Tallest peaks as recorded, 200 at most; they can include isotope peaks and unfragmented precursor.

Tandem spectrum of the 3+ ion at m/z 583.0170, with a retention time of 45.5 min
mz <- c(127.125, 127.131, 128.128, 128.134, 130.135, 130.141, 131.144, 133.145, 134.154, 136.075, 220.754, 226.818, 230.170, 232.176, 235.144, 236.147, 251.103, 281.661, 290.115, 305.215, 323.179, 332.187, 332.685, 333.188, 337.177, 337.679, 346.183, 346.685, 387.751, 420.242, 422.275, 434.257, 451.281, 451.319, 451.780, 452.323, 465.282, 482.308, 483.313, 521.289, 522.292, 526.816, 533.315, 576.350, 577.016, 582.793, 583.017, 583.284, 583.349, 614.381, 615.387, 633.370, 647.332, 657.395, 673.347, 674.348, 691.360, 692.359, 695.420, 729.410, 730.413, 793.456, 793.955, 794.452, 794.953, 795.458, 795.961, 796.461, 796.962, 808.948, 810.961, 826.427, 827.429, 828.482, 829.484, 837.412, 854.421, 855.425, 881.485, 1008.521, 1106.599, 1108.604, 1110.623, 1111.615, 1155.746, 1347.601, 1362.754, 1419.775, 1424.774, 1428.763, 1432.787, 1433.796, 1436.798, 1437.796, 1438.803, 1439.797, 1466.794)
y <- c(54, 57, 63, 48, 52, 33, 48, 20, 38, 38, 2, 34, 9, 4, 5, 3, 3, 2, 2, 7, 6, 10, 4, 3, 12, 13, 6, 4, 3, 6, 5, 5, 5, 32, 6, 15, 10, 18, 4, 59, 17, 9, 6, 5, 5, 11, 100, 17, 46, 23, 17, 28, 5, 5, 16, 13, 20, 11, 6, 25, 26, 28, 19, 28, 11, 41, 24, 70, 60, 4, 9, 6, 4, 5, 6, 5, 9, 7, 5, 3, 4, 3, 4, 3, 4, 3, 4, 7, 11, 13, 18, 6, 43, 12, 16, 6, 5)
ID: (+304.21)-EK(+304.21)GEVNPPLR
Certainty: 99%
Close rivals: none close
Calculated mass: 1746.0285 Da
Error: +0.4 ppm
Measured neutral mass: 1746.029 Da
Residues whose order the peaks leave open: G3-E4, P7-R10
Fragment ions: 482.308 [y4], 695.420 [y6], 881.485 [y8], 657.395 [y9++], 434.257 [b1], 526.816 [b4++], 576.350 [b5++], 633.370 [b6++], 465.282 [y4-NH3], 577.016 [p-H2O+++], 583.017 [p+++], 305.215 [intact tag], 127.125 [reporter ion], 127.131 [reporter ion], 128.128 [reporter ion], 128.134 [reporter ion], 130.135 [reporter ion], 130.141 [reporter ion], 131.144 [reporter ion], 133.145 [reporter ion], 134.154 [reporter ion], 483.313 [y4 isotope], 583.349 [p+++ isotope]

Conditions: Enzyme: trypsin. Tandem mass spectra were obtained on Orbitrap Fusion Lumos.